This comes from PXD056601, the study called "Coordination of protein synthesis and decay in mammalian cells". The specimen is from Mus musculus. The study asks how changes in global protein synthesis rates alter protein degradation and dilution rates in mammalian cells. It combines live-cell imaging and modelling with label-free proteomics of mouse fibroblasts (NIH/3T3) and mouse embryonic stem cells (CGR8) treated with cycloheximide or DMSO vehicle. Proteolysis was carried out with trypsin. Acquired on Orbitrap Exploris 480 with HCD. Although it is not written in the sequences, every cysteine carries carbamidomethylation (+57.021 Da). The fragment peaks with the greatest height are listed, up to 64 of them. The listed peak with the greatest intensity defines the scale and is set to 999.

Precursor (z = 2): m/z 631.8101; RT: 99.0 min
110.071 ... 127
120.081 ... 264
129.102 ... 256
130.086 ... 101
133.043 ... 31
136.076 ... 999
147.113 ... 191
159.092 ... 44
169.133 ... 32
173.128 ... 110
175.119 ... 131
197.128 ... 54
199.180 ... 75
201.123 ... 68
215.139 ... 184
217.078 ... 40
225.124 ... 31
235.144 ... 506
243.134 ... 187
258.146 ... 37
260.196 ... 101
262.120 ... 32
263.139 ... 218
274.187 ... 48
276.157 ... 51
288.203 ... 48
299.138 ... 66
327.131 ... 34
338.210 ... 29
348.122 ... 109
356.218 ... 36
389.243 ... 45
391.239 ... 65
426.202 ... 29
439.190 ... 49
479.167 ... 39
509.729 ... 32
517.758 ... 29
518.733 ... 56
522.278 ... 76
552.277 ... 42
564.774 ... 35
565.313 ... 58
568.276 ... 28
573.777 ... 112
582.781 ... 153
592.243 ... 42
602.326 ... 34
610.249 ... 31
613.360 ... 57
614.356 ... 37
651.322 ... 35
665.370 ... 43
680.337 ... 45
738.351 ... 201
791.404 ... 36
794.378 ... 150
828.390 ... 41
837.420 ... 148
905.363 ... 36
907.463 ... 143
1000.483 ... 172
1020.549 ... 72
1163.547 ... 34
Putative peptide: VYYVSEMMLK (confidence 0.99)
Molecular formula: C58H91N11O16S2; Bond coverage: 9 of 9; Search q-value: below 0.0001; Protein: 60S ribosome subunit biogenesis protein NIP7 homolog (Nip7, Q9CXK8); Protein positions: 44-53; Protein's organism: Mus musculus; Measured neutral mass: 1261.606 Da
Explained peaks: y1+ = 147.113 | y2+ = 260.196 | y3+ = 391.239 | y4+ = 522.278 | y5+ = 651.322 | y6+ = 738.351 | y7+ = 837.420 | y8+ = 1000.483 | y9+ = 1163.547 | b2+ = 263.139 | b3+ = 426.202 | y1-H2O+ = 129.102 | y1-NH3+ = 130.086 | a2+ = 235.144 | internal-YY-CO = 299.138 | internal-YY = 327.131 | internal-SEM = 348.122 | imm(Y) = 136.076
Probably co-isolated: ELLLNDNYLR (2+, m/z 631.84): y1+ = 175.119 | b2+ = 243.134 | y2+ = 288.203 | b3+ = 356.218 | y4+ = 565.313 | y5+ = 680.337 | y6+ = 794.378 | y7+ = 907.463 | y8+ = 1020.549